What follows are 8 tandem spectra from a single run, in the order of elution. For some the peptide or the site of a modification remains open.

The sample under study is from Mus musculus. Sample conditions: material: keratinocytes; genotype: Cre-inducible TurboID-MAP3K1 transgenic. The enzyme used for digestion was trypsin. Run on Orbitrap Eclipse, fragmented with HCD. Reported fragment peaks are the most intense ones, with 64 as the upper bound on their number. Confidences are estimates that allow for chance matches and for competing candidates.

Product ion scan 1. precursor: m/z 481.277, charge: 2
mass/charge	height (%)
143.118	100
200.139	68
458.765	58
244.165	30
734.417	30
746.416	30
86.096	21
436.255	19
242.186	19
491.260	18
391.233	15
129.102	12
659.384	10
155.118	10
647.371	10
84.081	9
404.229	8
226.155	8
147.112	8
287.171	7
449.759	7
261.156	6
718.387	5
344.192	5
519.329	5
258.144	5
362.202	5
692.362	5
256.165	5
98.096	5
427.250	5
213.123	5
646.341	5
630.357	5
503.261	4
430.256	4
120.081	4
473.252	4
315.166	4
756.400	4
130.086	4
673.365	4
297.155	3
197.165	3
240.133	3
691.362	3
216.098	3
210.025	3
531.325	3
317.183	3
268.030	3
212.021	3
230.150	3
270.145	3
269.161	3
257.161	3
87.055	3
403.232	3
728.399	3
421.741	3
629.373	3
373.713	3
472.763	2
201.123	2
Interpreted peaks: none
Candidate: unknown

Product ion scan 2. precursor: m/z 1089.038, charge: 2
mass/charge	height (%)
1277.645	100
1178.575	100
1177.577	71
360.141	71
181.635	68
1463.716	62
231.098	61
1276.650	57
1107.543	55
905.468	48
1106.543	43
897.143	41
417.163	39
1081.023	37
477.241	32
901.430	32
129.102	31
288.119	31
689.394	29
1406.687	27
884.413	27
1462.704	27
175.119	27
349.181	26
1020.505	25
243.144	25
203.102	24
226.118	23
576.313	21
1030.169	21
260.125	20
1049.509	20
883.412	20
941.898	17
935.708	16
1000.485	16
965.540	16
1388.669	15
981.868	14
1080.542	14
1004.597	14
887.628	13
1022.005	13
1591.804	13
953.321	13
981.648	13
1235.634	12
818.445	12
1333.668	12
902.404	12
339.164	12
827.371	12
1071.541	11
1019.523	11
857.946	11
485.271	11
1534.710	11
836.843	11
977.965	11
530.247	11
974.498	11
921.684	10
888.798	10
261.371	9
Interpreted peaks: y(1) (175.119) | a(2) (203.102) | b(2) (231.098) | y(3) (349.181) | b(3) (417.163) | y(4) (477.241) | int(LNKE) (485.271) | b(4) (530.247) | y(5) (576.313) | y(6) (689.394) | y(7) (818.445) | b(7)-H2O (883.412) | b(7)-NH3 (884.413) | b(7) (901.430) | y(8) (905.468) | b(8) (1000.485) | y(9) (1019.523) | b(9) (1071.541) | prec-NH3++ (1080.542) | y(10) (1106.543) | y(10) M+1 (1107.543) | y(11) (1177.577) | y(11) M+1 (1178.575) | y(12) (1276.650) | y(13)-NH3 (1388.669)
Candidate: TEE(+57.02)LNKEVASNSELVQSSR - unlikely, 25% / TEELNKE(+57.02)VASNSELVQSSR - unlikely, 20% / (+57.02)-TEELNKEVASNSELVQSSR - unlikely, 15% / TE(+57.02)ELNKEVASNSELVQSSR - unlikely, 10%
Too few site-determining ions to place the modification firmly.

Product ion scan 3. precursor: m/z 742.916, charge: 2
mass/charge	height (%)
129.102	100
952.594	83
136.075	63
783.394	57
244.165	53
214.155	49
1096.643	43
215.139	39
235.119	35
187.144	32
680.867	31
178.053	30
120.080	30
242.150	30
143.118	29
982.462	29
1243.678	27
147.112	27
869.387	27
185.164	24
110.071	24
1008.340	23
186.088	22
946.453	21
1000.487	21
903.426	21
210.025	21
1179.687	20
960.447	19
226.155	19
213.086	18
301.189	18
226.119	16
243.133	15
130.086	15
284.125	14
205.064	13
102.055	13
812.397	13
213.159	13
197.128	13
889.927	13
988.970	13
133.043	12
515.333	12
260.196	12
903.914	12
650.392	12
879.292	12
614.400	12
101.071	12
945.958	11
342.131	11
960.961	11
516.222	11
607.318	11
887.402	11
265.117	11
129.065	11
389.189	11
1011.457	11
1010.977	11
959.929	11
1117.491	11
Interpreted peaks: a(1) (101.071) | b(1) (129.065) | a(2) (214.155) | b(2) (242.150) | b(3) (389.189) | y(5) (515.333) | y(6) (614.400) | y(9) (952.594) | y(11) (1096.643) | y(12)-CH4SO (1179.687) | y(12) (1243.678)
Candidate: (+57.02)-ALM(+15.99)GSPQLVAAVVR - unlikely, 35%

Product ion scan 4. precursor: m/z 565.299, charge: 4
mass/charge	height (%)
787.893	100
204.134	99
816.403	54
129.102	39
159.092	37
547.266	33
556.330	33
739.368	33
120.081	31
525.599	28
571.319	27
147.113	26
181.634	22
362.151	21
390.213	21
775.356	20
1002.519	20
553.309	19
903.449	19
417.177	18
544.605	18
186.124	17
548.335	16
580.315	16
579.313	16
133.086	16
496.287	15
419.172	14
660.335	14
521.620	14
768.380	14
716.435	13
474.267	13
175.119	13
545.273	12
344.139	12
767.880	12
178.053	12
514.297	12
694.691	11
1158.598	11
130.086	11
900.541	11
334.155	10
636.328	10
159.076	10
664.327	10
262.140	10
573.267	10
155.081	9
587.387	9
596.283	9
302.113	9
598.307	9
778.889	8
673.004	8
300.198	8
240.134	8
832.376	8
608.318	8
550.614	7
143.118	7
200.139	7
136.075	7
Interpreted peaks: none
Candidate: none found

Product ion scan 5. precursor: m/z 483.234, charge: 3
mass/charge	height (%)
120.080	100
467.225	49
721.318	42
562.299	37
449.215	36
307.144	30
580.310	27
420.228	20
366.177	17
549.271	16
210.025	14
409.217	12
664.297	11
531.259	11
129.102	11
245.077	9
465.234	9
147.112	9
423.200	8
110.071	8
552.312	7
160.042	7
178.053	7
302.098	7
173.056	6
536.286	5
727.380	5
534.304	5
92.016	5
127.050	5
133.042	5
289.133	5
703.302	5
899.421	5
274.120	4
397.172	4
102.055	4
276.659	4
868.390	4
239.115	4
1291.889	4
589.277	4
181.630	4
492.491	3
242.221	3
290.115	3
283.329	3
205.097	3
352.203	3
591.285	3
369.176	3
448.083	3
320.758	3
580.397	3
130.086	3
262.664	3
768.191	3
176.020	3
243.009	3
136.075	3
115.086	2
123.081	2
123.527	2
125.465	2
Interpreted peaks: imm E (102.055) | imm H (110.071) | imm F (120.080) | y(1)-H2O (129.102) | y(1)-NH3 (130.086) | imm C(cam) (133.042) | y(1) (147.112) | int(GD) (173.056) | int(FG) (205.097) | int(HT) (239.115) | int(DE) (245.077) | int(LC(+57.02)) (274.120) | y(2)-H2O (289.133) | y(2)-NH3 (290.115) | int(GDE) (302.098) | y(2) (307.144) | b(3) (366.177) | y(3) (420.228) | b(4)-H2O (449.215) | b(4) (467.225) | y(4)-H2O (531.259) | y(4) (549.271) | a(5) (552.312) | b(5)-H2O (562.299) | b(5) (580.310) | y(5) (664.297) | y(6)-H2O (703.302) | y(6) (721.318) | b(6) (727.380) | y(7) (868.390) | b(8) (899.421)
Candidate: (+27.99)-SLHTLFGDELC(+57.02)K - probable, 90%
Monoisotopic mass: 1446.6813 Da

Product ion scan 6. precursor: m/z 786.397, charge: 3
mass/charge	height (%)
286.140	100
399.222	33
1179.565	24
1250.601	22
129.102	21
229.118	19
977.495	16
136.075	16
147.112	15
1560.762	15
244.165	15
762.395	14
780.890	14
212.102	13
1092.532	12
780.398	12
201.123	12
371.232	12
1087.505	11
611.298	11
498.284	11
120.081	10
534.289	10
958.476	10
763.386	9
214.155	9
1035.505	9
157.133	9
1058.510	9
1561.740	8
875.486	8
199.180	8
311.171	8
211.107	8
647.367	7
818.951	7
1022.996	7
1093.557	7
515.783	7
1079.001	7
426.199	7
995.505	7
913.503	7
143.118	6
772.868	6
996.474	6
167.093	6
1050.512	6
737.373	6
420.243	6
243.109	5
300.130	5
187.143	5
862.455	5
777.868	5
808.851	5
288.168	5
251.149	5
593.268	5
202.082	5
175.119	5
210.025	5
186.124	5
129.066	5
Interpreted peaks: y(1)-H2O (129.102) | y(1) (147.112) | a(2) (201.123) | int(NS) (202.082) | b(2)-H2O (211.107) | int(PN) (212.102) | b(2) (229.118) | int(NQ) (243.109) | b(3) (286.140) | int(GNQ) (300.130) | int(PNV) (311.171) | b(4) (399.222) | y(4) (420.243) | b(5) (498.284) | y(5) (534.289) | y(6) (647.367) | y(7) (762.395) | prec-H2O+++ (780.398) | y(15)++ (780.890) | y(8) (875.486) | y(9) (1035.505) | y(10) (1092.532) | y(11) (1179.565) | y(12) (1250.601) | y(15) (1560.762)
Candidate: (+27.99)-TVGIVGNQPNVASGC(+57.02)LDINSSVK - probable, 85%
Monoisotopic mass: 2356.1693 Da

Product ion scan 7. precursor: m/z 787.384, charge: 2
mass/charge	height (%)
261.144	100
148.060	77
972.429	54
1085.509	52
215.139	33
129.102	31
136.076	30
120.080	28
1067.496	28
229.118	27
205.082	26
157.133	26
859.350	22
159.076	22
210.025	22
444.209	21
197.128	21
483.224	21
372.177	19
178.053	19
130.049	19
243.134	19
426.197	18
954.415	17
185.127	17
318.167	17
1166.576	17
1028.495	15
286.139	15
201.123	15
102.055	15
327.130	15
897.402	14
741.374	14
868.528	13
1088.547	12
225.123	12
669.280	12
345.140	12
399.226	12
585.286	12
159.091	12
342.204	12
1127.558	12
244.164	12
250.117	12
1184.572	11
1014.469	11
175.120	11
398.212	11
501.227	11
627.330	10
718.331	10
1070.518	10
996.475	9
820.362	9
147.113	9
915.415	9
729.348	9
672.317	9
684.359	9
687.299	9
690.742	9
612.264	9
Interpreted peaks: imm E (102.055) | y(1)-H2O (130.049) | y(1) (148.060) | int(TV) (201.123) | int(VE) (229.118) | y(2)-H2O (243.134) | y(2) (261.144) | int(D(+57.02)L) (286.139) | b(4)-H2O (327.130) | int(LVE) (342.204) | b(4) (345.140) | y(3)-H2O (372.177) | int(D(+57.02)LL) (399.226) | b(5)-H2O (426.197) | b(5) (444.209) | b(6)-H2O (483.224) | b(6) (501.227) | b(7)-H2O (612.264) | b(8)-H2O (669.280) | b(8) (687.299) | b(9) (859.350) | b(10)-H2O (954.415) | b(10) (972.429) | b(11)-H2O (1067.496) | b(11) (1085.509) | b(12)-H2O (1166.576) | b(12) (1184.572)
Candidate: AGDTVGEGD(+57.02)LLVELE - possible, 55% / AGDTVGE(+57.02)GDLLVELE - unlikely, 20%
Too few site-determining ions to place the modification firmly.

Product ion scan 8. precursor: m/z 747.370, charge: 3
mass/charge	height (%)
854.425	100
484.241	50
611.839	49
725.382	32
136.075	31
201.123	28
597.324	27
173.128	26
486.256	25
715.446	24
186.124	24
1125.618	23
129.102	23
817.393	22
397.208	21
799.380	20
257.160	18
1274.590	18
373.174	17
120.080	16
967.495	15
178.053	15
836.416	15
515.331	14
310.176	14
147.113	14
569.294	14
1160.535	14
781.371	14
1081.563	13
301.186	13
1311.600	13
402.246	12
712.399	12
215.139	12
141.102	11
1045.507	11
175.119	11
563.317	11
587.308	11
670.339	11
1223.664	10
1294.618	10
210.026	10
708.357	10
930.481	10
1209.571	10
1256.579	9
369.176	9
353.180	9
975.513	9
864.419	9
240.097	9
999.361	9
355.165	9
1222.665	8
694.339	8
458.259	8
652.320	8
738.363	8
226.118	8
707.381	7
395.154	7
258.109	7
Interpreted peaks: y(1)-H2O (129.102) | imm Y (136.075) | y(1) (147.113) | int(IS-CO) (173.128) | int(IS) (201.123) | int(LT) (215.139) | b(2)-H2O (226.118) | int(EQ-H2O) (240.097) | int(EQ) (258.109) | y(2) (310.176) | b(3)-H2O (355.165) | b(3) (373.174) | y(3) (397.208) | a(4) (458.259) | y(4) (484.241) | b(4) (486.256) | b(5)-H2O (569.294) | b(5) (587.308) | y(5) (597.324) | b(6)-H2O (670.339) | y(6)-NH3 (708.357) | y(6) (725.382) | b(7)-H2O (799.380) | b(7) (817.393) | y(7)-H2O (836.416) | y(7) (854.425) | b(8) (930.481) | b(9) (1045.507) | y(9) (1081.563)
Candidate: (+27.99)-SKELTTEIDNNIEQISSYK - likely, 80% / S(+27.99)KELTTEIDNNIEQISSYK - unlikely, 5%
Too few site-determining ions to place the modification firmly.